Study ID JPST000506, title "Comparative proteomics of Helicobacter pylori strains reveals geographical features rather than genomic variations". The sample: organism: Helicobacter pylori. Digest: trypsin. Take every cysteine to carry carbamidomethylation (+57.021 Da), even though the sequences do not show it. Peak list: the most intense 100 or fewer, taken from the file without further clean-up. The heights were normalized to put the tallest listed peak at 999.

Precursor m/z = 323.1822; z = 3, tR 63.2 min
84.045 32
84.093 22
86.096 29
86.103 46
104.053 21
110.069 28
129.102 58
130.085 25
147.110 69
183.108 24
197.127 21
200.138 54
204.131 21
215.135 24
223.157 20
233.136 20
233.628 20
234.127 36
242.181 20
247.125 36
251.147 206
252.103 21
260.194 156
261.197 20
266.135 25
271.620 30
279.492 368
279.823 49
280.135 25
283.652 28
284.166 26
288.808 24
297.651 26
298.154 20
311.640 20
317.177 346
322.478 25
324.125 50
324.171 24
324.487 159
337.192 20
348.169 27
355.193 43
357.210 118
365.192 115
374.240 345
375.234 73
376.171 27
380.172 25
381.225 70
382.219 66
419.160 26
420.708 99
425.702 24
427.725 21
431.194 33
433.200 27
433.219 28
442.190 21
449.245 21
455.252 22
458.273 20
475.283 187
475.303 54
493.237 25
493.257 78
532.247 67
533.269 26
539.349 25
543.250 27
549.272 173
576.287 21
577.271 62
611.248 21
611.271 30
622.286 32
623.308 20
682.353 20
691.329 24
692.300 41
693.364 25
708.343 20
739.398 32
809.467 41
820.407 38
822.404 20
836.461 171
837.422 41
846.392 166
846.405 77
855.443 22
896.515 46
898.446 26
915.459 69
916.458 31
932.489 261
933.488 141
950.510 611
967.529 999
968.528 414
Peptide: LHNQTNLK (99%)
Calculated mass: 966.5247 Da
Precursor mass error: +0.1 ppm
Explained intensity: 46%
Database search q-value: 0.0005
Species: Helicobacter pylori
Peak labels: immonium Q-NH3 = 84.05 | immonium L/I = 86.10 | immonium H = 110.07 | y(1)-H2O = 129.10 | y(1)-NH3 = 130.09 | y(1) = 147.11 | a(2) = 223.16 | b(2)-H2O = 233.14 | b(4)++ = 247.13 | b(2) = 251.15 | y(2) = 260.19 | y(2) iso1 = 261.20 | b(5)++ = 297.65 | b(5)++ iso1 = 298.15 | precursor-H2O+++ = 317.18 | a(3) = 337.19 | b(3)-NH3 = 348.17 | y(3)-NH3 = 357.21 | b(3) = 365.19 | y(3) = 374.24 | y(7)++ = 427.73 | y(4) = 475.28 | b(4) = 493.26 | b(5)-H2O = 576.29 | b(5)-NH3 = 577.27 | b(6)-NH3 = 691.33 | b(6) = 708.34 | y(7)-NH3 = 837.42 | precursor = 967.53 | precursor iso1 = 968.53